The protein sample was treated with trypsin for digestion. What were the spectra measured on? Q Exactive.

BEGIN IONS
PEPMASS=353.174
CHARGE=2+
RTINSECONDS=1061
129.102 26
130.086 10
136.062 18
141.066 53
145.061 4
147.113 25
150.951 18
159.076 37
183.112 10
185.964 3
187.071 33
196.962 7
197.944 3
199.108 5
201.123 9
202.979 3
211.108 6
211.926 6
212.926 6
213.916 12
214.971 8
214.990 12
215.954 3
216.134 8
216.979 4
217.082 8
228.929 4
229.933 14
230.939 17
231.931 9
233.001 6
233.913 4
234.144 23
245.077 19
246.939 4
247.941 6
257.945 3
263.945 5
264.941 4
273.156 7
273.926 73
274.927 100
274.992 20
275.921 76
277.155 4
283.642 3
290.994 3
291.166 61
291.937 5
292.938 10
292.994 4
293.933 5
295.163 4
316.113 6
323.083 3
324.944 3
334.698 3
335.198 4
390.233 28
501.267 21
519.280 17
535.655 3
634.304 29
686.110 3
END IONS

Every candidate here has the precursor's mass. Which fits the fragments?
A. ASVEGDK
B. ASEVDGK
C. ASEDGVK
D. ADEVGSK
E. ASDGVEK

D, that is, ADEVGSK. Matched fragment ions of the b and y series: 3 for A, 3 for B, 3 for C, 8 for D and 3 for E.

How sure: very strong
Identified fragments: 129.102 = y1-H2O, 130.086 = y1-NH3, 147.113 = y1, 159.076 = a2, 187.071 = b2, 216.134 = y2-H2O, 234.144 = y2, 273.156 = y3-H2O, 291.166 = y3, 316.113 = b3, 390.233 = y4, 501.267 = y5-H2O, 519.280 = y5, 634.304 = y6